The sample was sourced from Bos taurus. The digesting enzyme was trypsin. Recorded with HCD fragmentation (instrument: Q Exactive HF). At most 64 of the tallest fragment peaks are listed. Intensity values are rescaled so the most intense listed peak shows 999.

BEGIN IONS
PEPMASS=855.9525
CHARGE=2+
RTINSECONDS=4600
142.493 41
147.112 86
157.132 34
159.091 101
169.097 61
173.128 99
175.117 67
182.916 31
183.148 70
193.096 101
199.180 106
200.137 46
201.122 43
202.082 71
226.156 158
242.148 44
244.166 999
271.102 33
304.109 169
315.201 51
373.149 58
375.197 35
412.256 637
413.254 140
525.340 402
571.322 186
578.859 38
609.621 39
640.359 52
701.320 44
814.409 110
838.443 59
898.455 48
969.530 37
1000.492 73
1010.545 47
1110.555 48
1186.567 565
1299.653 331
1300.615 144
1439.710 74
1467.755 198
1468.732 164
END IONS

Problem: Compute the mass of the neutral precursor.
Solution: The calculation (m/z − 1.00728) × 2 returns 1709.890 Da.

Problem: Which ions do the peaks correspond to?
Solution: 147.112 is y1, 244.166 is y2, 315.201 is y3, 412.256 is y4, 525.340 is y5, 640.359 is y6, 814.409 is b7, 1000.492 is b8, 1186.567 is b10, 1299.653 is b11, 1467.755 is b13, 226.156 is y2-H2O, 169.097 is internal-PA, 173.128 is internal-SI-CO, 201.122 is internal-SI, 373.149 is internal-WAD, 159.091 is immonium W

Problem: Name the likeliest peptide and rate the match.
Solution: AREAWSIWADIPAPK (prob. 99%)

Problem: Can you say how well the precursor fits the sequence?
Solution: The calculated m/z equals 855.9517; accordingly, the error equals +0.9 ppm.